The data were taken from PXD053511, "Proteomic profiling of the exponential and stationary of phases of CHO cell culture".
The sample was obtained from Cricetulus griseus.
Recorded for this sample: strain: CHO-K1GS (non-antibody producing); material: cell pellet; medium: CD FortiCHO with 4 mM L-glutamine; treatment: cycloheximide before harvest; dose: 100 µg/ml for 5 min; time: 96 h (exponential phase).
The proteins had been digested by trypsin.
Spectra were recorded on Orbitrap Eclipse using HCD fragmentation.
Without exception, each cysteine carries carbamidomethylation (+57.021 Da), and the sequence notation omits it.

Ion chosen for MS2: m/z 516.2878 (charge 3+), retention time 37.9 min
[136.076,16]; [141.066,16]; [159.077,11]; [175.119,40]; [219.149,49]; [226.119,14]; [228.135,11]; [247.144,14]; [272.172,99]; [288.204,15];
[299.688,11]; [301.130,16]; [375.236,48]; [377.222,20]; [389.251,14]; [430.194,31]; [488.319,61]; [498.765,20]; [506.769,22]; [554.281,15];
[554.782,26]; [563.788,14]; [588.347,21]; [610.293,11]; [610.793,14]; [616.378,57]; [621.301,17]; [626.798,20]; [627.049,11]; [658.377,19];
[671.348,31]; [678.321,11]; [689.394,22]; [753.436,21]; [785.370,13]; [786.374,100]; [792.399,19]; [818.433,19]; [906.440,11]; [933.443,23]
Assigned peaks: {"175.119": "y1 +R", "288.204": "y2 +I", "389.251": "y3 +T", "588.347": "y5 +AQ", "689.394": "y6 +T", "818.433": "y7 +E", "658.377": "b6", "506.769": "b10-H2O++"}
Rank 1: KITESVAETAQTIR
Probability correct: 99%
Close rivals: none close
Formula: C65H115N19O24
Precursor error: +3.4 ppm
Matched intensity: 17%
Cleavages seen: 7 of 13
Neutral mass: 1545.842 Da
Residues whose order the peaks leave open: K1-V6, A10-Q11
Apparently also in the isolation window: ADKDYHFKVDNDENEHQLSLR (5+), giving y3 375.236, b4 430.194, y4 488.319, y5 616.378, y6 753.436